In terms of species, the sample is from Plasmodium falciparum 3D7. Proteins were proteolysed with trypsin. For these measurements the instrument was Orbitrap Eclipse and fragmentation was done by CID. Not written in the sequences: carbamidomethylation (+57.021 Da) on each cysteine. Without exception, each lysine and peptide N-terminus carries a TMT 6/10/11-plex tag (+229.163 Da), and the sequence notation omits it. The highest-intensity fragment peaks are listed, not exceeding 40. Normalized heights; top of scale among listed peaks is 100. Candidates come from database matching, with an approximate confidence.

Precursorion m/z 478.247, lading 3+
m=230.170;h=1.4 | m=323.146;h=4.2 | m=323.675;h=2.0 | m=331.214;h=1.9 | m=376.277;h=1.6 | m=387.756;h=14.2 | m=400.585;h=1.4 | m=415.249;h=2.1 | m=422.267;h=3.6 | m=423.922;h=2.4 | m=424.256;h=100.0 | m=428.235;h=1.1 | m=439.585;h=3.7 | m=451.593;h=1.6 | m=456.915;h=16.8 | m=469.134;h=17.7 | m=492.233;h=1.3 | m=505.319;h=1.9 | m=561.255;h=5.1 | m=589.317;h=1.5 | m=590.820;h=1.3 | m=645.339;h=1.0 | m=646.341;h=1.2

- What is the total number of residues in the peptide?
  7 residues.

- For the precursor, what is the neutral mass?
  That works out to 1431.719 Da: (m/z − 1.00728) × 3.

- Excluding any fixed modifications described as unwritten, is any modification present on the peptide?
  Yes. Modification(s): oxidation on M1 and phosphorylation on S3.

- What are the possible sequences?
  M[Oxidation]DS[Phospho]IREK, 99%

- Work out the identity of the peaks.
  * 376.277 = y1 +K
* 505.319 = y2 +E
* 331.214 = y3^2+ +R
* 387.756 = y4^2+ +I
* 492.233 = b2 +M[Oxidation]D
* 422.267 = y5-H3PO4^2+
* 428.235 = b2-CH4SO
* 561.255 = b3-H3PO4
* 456.915 = p-CH4SO^3+
* 230.170 = intact tag

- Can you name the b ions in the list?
  b2.